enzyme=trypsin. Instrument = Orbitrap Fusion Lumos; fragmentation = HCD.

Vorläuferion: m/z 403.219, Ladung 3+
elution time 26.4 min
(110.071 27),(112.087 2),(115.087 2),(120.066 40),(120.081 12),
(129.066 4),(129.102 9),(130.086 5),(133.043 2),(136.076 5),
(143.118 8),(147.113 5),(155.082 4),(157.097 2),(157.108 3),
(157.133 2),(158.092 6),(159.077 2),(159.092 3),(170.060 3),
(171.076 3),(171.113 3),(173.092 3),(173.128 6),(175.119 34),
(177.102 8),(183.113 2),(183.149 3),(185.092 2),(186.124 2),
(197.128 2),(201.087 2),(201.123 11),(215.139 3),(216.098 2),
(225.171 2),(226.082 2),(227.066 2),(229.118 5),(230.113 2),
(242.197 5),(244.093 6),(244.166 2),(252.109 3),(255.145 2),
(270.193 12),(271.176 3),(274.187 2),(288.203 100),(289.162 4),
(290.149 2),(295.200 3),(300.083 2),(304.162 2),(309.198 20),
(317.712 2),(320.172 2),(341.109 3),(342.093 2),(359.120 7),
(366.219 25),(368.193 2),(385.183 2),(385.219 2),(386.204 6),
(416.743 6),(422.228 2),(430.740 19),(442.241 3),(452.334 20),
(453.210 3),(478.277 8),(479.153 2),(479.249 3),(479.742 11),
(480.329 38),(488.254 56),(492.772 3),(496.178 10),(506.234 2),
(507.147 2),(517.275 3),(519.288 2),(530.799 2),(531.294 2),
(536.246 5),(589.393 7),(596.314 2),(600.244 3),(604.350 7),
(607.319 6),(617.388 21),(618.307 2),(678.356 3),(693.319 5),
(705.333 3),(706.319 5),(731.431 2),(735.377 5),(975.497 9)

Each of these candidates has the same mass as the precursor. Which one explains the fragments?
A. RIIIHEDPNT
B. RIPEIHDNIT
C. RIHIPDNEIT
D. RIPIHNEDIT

Answer: D, RIPIHNEDIT.

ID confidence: 99%
Explained peaks:
m/z 488.254: b8++
m/z 120.066: y1
m/z 480.329: b4
m/z 175.119: b3-H2O++
m/z 110.071: immonium H
m/z 366.219: b6++
m/z 617.388: b5
m/z 309.198: b5++
m/z 452.334: a4
m/z 430.740: b7++
m/z 270.193: b2
m/z 479.742: b8-NH3++
m/z 201.123: int DI-CO
m/z 496.178: int HNED
m/z 975.497: b8
m/z 359.120: int NED
m/z 589.393: a5
m/z 244.093: int NE
m/z 229.118: int DI
m/z 706.319: int PIHNED
m/z 242.197: a2
m/z 479.249: b8-H2O++
m/z 252.109: int HN
m/z 215.139: y2-H2O
m/z 341.109: int NED-H2O
m/z 112.087: immonium R-NH3
m/z 422.228: b7-NH3++
m/z 731.431: b6
m/z 226.082: int NE-H2O
m/z 216.098: int NE-CO